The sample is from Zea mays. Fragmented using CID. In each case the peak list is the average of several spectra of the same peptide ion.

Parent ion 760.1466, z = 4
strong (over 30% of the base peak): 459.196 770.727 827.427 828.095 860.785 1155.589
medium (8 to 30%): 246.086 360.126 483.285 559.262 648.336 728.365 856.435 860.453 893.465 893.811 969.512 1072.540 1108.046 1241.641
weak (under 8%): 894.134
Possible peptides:
- NMNVVGLPAANDVC(+57.02)HILHLLHAMVTAAR 90%
Mods: carbamidomethylation on C14
Chemical formula: C131H217N41O36S3
Calculated mass: 3036.5572 Da
Bond coverage: 8 of 27
Residues the ladder does not order: N1-M2, G6-L7, P8-L19, H21-A22, M23-R28
Matched peaks: 648.336 -> y6; 856.435 -> y8; 969.512 -> y9; 1155.589 -> y21^2; 770.727 -> y21^3; 827.427 -> y23^3; 860.453 -> y24^3; 893.465 -> y25^3; 246.086 -> b2; 360.126 -> b3; 459.196 -> b4; 728.365 -> b7; 860.785 -> y24^3 isotope; 893.811 -> y25^3 isotope; 894.134 -> y25^3 2nd isotope